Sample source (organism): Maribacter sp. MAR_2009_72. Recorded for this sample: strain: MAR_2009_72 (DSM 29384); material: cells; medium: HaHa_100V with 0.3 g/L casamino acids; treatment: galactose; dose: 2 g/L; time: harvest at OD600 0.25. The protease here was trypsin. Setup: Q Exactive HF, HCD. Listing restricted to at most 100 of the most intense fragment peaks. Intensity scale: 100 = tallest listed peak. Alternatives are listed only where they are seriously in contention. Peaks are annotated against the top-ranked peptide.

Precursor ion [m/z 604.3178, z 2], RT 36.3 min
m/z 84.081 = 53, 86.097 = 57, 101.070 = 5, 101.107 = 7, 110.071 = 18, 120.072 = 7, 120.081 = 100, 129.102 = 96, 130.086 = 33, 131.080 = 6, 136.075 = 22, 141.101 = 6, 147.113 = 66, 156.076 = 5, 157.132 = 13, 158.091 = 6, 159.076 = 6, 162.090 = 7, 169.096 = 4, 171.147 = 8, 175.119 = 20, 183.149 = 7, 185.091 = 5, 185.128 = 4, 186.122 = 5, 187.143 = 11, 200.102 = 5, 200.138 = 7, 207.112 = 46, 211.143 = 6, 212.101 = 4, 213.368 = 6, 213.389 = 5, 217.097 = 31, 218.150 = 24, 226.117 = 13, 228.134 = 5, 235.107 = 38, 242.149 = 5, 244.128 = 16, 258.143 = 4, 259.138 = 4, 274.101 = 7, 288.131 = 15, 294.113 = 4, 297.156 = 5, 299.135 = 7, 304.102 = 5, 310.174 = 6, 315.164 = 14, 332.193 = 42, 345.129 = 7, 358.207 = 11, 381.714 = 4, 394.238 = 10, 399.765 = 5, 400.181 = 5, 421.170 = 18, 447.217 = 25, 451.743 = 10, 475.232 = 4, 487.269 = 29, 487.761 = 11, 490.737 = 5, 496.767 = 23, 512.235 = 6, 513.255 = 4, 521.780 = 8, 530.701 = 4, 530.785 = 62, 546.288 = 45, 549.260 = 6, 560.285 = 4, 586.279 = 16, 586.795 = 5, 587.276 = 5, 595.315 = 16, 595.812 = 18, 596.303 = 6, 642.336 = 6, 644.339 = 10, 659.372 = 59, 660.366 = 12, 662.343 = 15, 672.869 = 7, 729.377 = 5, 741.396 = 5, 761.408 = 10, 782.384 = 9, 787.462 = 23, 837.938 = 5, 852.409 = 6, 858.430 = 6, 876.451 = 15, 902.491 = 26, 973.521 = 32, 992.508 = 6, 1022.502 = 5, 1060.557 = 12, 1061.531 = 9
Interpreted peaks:
84.081  K-NH3 immonium
86.097  L/I immonium
101.107  K immonium
120.081  F immonium
129.102  y1-H2O
130.086  y1-NH3
131.080  internal SA-CO
147.113  y1
159.076  internal SA
200.138  y2-H2O
207.112  a2
217.097  b2-H2O
218.150  y2
235.107  b2
244.128  internal DK
274.101  internal SAD
288.131  b3-H2O
315.164  y3-NH3
332.193  y3
394.238  y7²⁺
400.181  internal VDNA
421.170  b4
447.217  y4
451.743  y8²⁺
487.269  y9²⁺
521.780  y10-H2O²⁺
530.785  y10²⁺
546.288  y5
549.260  b5
595.315  precursor-H2O²⁺
595.812  precursor-NH3²⁺
642.336  y6-NH3
644.339  b6-H2O
659.372  y6
662.343  b6
761.408  b7
787.462  y7
858.430  b8-H2O
876.451  b8
902.491  y8
973.521  y9
1060.557  y10
1061.531  b10
Shortlist:
1. FSADKLVDNAK, 0.99
Calculated mass: 1206.6245 Da
Matched intensity: 73%
Neutral mass: 1206.621 Da
Specificity: one end was not made by the enzyme